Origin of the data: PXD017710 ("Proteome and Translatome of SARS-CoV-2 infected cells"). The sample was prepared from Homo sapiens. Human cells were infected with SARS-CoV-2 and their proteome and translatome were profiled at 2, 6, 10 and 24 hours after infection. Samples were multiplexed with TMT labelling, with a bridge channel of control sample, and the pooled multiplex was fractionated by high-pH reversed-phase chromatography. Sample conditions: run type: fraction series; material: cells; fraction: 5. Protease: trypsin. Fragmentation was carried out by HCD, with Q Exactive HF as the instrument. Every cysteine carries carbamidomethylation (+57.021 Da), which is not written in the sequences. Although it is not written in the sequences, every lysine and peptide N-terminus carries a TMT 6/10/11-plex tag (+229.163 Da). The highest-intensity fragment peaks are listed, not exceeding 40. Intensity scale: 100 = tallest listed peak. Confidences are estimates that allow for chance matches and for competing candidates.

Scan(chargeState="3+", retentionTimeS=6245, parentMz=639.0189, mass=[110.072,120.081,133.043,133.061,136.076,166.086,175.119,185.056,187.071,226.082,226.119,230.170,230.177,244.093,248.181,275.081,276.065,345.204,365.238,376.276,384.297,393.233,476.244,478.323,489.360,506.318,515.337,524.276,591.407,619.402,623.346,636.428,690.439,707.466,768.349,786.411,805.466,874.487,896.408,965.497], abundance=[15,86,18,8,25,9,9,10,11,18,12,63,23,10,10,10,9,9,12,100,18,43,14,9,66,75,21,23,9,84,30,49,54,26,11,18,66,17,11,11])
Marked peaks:
376.276,y1+
120.081,immonium F
619.402,b3+
506.318,b2+
489.360,y2+
805.466,b5+
230.170,intact tag
690.439,b4+
636.428,y3+
393.233,b1+
707.466,y4+
136.076,immonium Y
133.043,immonium C(cam)
226.082,int. NE-H2O
365.238,a1+
965.497,b6+
187.071,int. AD
275.081,int. CN
244.093,int. NE
591.407,a3+
478.323,a2+
276.065,int. DC
Putative peptide: YLLADCNEAFIK
Assignment confidence: confident
Alternative assignments: none found
Mods: only the fixed ones; Monoisotopic mass: 1914.0327 Da; Mass error: +1.2 ppm; Bond coverage: 10 of 11; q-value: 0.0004; Protein match: Double-strand-break repair protein rad21 homolog (RAD21, O60216); Protein positions: 73-84; Stretches of unproven order: N7-E8